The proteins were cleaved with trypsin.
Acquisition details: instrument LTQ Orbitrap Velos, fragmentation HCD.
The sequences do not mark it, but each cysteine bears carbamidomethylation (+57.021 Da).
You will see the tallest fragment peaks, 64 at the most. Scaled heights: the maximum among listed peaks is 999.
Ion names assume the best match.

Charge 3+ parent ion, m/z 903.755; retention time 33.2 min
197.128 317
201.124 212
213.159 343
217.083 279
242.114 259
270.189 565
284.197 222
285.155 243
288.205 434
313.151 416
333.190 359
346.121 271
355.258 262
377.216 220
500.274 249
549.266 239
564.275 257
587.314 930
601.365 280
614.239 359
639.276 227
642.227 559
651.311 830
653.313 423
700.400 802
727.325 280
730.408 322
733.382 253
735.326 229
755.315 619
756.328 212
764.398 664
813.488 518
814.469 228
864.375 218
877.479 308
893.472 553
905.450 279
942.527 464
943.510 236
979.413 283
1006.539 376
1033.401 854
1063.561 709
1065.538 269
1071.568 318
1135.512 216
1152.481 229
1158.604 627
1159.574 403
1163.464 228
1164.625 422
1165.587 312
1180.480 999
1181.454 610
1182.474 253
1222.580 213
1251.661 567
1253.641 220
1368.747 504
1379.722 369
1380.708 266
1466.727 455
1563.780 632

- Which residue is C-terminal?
  The residue is arginine (R).

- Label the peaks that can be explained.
  288.205 y2
346.121 internal-SEE
564.275 y4
587.314 y5-CH4SO
614.239 a5
639.276 b10(2+)
642.227 b5
651.311 y5
653.313 internal-PPLSEE
700.400 y6-CH4SO
735.326 b12-H2O(2+)
755.315 b6
764.398 y6
813.488 y7-CH4SO
877.479 y7
1006.539 y8
1033.401 b8
1152.481 a9
1158.604 y10-CH4SO
1163.464 b9-NH3
1180.480 b9
1222.580 y10

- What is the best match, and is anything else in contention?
  NTCEHIYDFPPLSEELISEM[+15.9949]IR - firm, 99%
Likely interfering peptide: VLGILAM[+15.9949]IDEGETDWK, charge 2, m/z 903.45; its peaks: b2 213.159, y2 333.190, y4 549.266, y7 864.375, b9 942.527, b10 1071.568